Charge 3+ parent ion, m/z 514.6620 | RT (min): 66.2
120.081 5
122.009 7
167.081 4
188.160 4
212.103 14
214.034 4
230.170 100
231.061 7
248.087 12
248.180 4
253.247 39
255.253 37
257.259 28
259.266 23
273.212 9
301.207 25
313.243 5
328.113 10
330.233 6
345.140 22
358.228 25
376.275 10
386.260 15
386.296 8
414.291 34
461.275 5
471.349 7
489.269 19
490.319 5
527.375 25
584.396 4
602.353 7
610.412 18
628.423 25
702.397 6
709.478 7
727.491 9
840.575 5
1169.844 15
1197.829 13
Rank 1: [TMT6plex]-AILTVLK[TMT6plex]PND (firm, 99%)
Formula: C65[13C]8H126N14[15N]2O19 | Theoretical neutral mass: 1540.9594 Da | Mass error: +3.1 ppm | Intensity explained: 56% | Observed mass: 1540.964 Da
Annotated peaks: 248.087 y2 | 345.140 y3 | 702.397 y4 | 301.207 b1 | 414.291 b2 | 527.375 b3 | 628.423 b4 | 727.491 b5 | 840.575 b6 | 1197.829 b7 | 231.061 y2-NH3 | 328.113 y3-NH3 | 610.412 b4-H2O | 709.478 b5-H2O | 273.212 a1 | 386.296 a2 | 1169.844 a7 | 230.170 tag ion

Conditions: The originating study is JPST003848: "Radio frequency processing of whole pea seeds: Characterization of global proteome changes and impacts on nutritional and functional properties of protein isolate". The material is from Lathyrus oleraceus subsp. oleraceus. Sample details: material: seed protein isolate. Digest: trypsin. The instrument used was Q Exactive.